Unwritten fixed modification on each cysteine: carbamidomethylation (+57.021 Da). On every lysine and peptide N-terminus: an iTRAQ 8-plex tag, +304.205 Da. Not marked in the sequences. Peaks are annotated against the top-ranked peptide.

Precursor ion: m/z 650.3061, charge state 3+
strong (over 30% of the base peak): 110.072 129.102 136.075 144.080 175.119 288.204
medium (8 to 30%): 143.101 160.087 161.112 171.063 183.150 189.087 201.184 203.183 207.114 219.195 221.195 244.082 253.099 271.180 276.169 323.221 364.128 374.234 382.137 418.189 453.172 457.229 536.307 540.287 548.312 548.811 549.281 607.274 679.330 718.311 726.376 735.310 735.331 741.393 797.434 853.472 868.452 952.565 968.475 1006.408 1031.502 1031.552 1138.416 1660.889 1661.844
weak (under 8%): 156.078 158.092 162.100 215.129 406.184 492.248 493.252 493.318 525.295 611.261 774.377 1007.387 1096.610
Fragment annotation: nothing assigned
Suggested sequence: no reliable match
Precursor neutral mass: 1947.896 Da

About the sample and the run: The sample under study is from Felis catus. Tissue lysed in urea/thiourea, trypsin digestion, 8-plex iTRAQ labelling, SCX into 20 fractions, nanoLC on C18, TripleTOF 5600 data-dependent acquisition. Sample details: time: 7 days post-infection. Peptides were produced with trypsin as the protease. Recorded on TripleTOF 5600.